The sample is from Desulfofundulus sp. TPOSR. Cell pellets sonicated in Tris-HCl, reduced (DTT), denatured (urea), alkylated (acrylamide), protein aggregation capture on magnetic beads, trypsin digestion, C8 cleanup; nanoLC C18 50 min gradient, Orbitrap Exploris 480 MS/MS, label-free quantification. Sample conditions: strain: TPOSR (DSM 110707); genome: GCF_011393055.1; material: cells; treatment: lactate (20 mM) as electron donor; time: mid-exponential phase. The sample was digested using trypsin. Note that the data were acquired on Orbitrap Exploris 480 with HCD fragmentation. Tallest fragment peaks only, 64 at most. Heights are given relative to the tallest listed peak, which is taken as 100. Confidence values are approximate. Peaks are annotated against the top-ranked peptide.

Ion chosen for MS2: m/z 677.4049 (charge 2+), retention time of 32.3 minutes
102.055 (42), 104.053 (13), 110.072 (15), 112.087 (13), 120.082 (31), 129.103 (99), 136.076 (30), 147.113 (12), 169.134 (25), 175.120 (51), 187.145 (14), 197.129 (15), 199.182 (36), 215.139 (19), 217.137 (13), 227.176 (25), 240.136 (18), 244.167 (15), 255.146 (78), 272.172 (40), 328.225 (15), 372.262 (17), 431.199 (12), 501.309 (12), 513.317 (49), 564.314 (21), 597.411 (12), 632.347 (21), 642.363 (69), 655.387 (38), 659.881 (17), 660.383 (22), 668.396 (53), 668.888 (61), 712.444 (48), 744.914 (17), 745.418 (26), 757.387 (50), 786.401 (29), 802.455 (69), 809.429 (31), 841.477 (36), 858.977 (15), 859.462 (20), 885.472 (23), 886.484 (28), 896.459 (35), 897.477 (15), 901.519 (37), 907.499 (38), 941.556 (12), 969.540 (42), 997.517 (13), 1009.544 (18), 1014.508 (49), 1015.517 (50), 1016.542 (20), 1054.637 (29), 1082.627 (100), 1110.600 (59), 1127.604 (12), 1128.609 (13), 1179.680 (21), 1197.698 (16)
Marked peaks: {"y1": 175.120, "y2": 272.172, "y5": 513.317, "y6": 642.363, "y7": 757.387, "y10++": 564.314, "b2": 227.176, "b3": 328.225, "b5": 597.411, "b6": 712.444, "b7": 841.477, "b9": 969.540, "b10": 1082.627, "b11": 1179.680, "y2-NH3": 255.146, "y8-NH3": 896.459, "y9-NH3": 1009.544, "y10-NH3": 1110.600, "a2": 199.182, "a10": 1054.637, "prec-H2O++": 668.396, "prec-NH3++": 668.888, "LT-CO internal": 187.145, "LT-H2O internal": 197.129, "LT internal": 215.139, "immonium E": 102.055, "immonium R-NH3": 112.087}
Putative peptide: LLTLRDEGALPR (highly likely, 90%)
PTMs: none
Molecular formula: C59H104N18O18
Intensity explained: 53%
Cleavages seen: 8 of 11
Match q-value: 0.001
From protein: Uncharacterized conserved protein, DUF1015 family (SAMN02745219_02445, A0A1M6IWM8)
Residues the ladder does not order: L4-R5, G8-A9